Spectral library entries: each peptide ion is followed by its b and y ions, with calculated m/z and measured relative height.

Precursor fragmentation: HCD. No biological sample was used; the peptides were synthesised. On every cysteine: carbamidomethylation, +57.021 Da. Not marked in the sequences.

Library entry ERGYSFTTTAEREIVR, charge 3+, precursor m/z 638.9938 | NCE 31
175.119 999 y_1
274.187 74 y_2
286.151 209 b_2
336.711 483 y_5^2+
343.172 34 b_3
370.672 19 b_6^2+
387.271 193 y_3
401.233 20 y_6^2+
421.196 64 b_7^2+
436.751 49 y_7^2+
487.275 65 y_8^2+
506.236 30 b_4
516.314 162 y_4
537.799 90 y_9^2+
588.323 208 y_10^2+
593.268 144 b_5
661.857 304 y_11^2+
700.334 83 b_12^2+
705.373 451 y_12^2+
740.336 229 b_6
764.855 322 b_13^2+
786.904 125 y_13^2+
815.415 789 y_14^2+
821.397 289 b_14^2+
841.384 118 b_7
870.931 458 b_15^2+
942.432 56 b_8
1043.479 29 b_9
1114.516 31 b_10
1243.559 78 b_11

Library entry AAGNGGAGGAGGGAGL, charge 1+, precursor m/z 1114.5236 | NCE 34
189.123 384 y_2
260.160 182 y_3
314.146 641 b_4
371.167 999 b_5
428.189 756 b_6
431.225 662 y_6
499.226 257 b_7
502.262 244 y_7
556.247 226 b_8
559.283 279 y_8
613.269 527 b_9
616.305 541 y_9
684.306 219 b_10
855.370 211 b_13

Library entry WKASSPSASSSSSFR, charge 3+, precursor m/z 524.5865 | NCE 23
175.119 45 y_1
315.182 112 b_2
322.187 55 y_2
329.171 142 b_6^2+
335.661 113 y_6^2+
372.687 167 b_7^2+
379.177 176 y_7^2+
408.206 319 b_8^2+
409.219 232 y_3
414.696 61 y_8^2+
451.722 298 b_9^2+
473.251 45 b_4
495.238 84 b_10^2+
496.251 648 y_4
506.738 190 y_10^2+
538.754 57 b_11^2+
550.254 48 y_11^2+
560.283 161 b_5
583.283 999 y_5
670.315 980 y_6
693.336 61 y_14^2+
744.367 291 b_7
757.348 871 y_7
815.405 375 b_8
828.385 241 y_8
902.437 113 b_9
915.417 94 y_9
989.469 16 b_10

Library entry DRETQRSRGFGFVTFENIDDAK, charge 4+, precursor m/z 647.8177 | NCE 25
147.113 151 y_1
218.150 330 y_2
333.177 90 y_3
448.204 45 y_4
512.927 124 b_13^3+
546.610 156 b_14^3+
561.288 39 y_5
595.632 108 b_15^3+
638.647 260 b_16^3+
675.331 121 y_6
676.661 150 b_17^3+
714.356 73 b_18^3+
730.031 47 y_19^3+
752.698 303 b_19^3+
768.887 83 b_13^2+
791.040 999 b_20^3+
804.373 85 y_7
814.719 227 b_21^3+
951.442 51 y_8

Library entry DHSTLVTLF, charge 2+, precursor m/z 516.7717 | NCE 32
166.086 999 y_1
253.093 213 b_2
279.170 200 y_2
340.125 109 b_3
377.690 59 b_7^2+
441.173 207 b_4
554.257 492 b_5
653.325 428 b_6
754.373 302 b_7

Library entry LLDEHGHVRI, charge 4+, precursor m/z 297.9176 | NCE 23
132.102 7 y_1
227.175 15 b_2
240.142 10 y_6^3+
262.669 10 y_4^2+
288.203 40 y_2
291.180 35 y_5^2+
321.498 122 y_8^3+
359.193 143 y_9^3+
359.709 330 y_6^2+
387.271 81 y_3
424.230 147 y_7^2+
481.744 999 y_8^2+
524.330 56 y_4
581.352 199 y_5
718.411 23 y_6

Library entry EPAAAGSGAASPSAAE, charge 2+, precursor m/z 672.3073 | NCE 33
148.060 821 y_1
219.098 999 y_2
227.103 39 b_2
290.135 133 y_3
298.140 41 b_3
369.177 110 b_4
377.167 62 y_4
440.214 178 b_5
474.219 949 y_5
497.235 79 b_6
561.251 157 y_6
584.267 109 b_7
632.289 21 y_7
641.289 106 b_8
712.326 368 b_9
783.363 619 b_10
870.395 792 b_11
1054.480 62 b_13
1125.517 57 b_14
1196.554 16 b_15